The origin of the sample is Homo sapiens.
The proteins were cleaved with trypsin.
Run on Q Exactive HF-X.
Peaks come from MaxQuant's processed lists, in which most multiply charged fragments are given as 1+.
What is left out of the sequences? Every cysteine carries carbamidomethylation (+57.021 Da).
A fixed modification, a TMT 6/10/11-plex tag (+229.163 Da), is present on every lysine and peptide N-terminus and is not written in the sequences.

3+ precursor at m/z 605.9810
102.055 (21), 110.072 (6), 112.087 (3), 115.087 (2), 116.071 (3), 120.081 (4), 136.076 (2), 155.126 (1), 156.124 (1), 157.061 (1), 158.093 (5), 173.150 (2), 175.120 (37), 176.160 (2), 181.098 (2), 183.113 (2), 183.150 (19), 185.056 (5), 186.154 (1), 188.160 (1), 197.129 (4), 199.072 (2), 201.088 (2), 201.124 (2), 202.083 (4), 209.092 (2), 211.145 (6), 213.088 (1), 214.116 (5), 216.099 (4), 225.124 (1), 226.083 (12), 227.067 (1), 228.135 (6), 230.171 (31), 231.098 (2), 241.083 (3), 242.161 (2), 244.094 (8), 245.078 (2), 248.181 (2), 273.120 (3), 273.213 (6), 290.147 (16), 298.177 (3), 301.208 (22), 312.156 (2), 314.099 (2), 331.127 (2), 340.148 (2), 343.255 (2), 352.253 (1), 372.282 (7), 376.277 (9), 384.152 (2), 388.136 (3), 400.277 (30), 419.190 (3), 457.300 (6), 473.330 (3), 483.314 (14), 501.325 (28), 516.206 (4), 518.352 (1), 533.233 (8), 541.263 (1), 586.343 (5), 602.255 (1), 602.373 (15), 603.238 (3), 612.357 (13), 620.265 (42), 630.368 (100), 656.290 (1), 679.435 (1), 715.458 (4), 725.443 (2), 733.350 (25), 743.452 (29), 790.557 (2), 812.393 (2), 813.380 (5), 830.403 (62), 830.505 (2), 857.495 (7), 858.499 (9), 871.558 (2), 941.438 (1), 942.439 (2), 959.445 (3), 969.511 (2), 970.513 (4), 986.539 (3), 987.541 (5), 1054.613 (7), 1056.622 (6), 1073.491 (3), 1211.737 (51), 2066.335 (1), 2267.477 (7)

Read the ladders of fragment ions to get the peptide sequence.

In neutral form, the 3+ precursor at m/z 605.9810 has a mass of 1814.921 Da.

The y series goes from the C-terminus, and its starting value is water plus a proton (19.018):
y1 175.120: +156.102 = R
y2 290.147: +115.027 = D
y3 419.190: +129.043 = E
y4 533.233: +114.043 = N
y5 620.265: +87.032 = S
y6 733.350: +113.085 = L/I
y7 830.403: +97.053 = P
y8 959.445: +129.042 = E
y9 1073.491: +114.046 = N
Gap from the last y ion to MH+: 742.44 = residues left unassigned

With a proton (1.007) as the starting point, the b ladder from the N-terminus reads:
b1 301.208: +300.201 = A with the terminal +229.16
b2 400.277: +99.069 = V
b3 501.325: +101.048 = T
b4 630.368: +129.043 = E
b5 743.452: +113.084 = L/I
b6 857.495: +114.043 = N
b7 986.539: +129.044 = E

The peptide that matches is AVTELNEPLSNEDR, with a calculated mass of 1814.921 Da. The steps do not tell L from I, so the letters chosen there are not shown by the ladders.

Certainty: very strong
Peak assignments: imm. E (102.055) | imm. R-NH3 (112.087) | y1-NH3 (158.093) | y1 (175.120) | int(VT-H2O) (183.113) | int(PL-CO) (183.150) | int(VT) (201.124) | int(SN) (202.083) | int(PL) (211.145) | int(TE-H2O) (213.088) | int(NE-CO) (216.099) | int(NE-H2O) (226.083) | int(ED-H2O) (227.067) | int(LN) (228.135) | intact tag (230.171) | int(TE) (231.098) | int(NE) (244.094) | int(ED) (245.078) | y2-NH3 (273.120) | a1 (273.213) | y2 (290.147) | int(PLS) (298.177) | b1 (301.208) | int(SNE) (331.127) | a2 (372.282) | b2 (400.277) | y3 (419.190) | a3 (473.330) | b3-H2O (483.314) | b3 (501.325) | y4-NH3 (516.206) | y4 (533.233) | int(PLSNE) (541.263) | y5-H2O (602.255) | a4 (602.373) | y5-NH3 (603.238) | b4-H2O (612.357) | y5 (620.265) | b4 (630.368) | int(PLSNED) (656.290) | a5 (715.458) | b5-H2O (725.443) | y6 (733.350) | b5 (743.452) | y7-H2O (812.393) | y7-NH3 (813.380) | y7 (830.403) | b6 (857.495) | y8-H2O (941.438) | y8 (959.445) | b7-NH3 (969.511) | b7 (986.539) | y9 (1073.491)